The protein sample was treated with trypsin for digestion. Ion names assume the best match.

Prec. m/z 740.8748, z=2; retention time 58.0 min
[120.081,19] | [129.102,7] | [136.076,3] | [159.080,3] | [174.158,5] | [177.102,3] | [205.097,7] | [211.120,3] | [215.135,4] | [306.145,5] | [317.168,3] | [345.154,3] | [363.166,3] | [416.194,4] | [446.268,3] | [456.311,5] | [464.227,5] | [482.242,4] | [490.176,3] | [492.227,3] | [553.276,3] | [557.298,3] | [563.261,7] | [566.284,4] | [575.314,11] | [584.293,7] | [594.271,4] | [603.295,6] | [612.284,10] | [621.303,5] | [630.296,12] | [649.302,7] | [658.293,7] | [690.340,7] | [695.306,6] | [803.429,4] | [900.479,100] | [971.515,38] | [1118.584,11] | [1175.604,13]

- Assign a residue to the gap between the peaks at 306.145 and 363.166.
  Subtraction gives 57.021, which matches the residue mass of glycine (G) (57.021).

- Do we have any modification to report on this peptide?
  No.

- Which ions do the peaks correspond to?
  120.08 Imm-F
177.10 a_2
205.10 b_2
306.15 b_3
345.15 b_4-H2O
363.17 b_4
446.27 y_4
492.23 b_5-H2O
563.26 b_6-H2O
575.31 y_5
690.34 y_6
803.43 y_7
900.48 y_8
971.52 y_9
1118.58 y_10
1175.60 y_11

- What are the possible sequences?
    FGTGFAPLDEALSR (secure)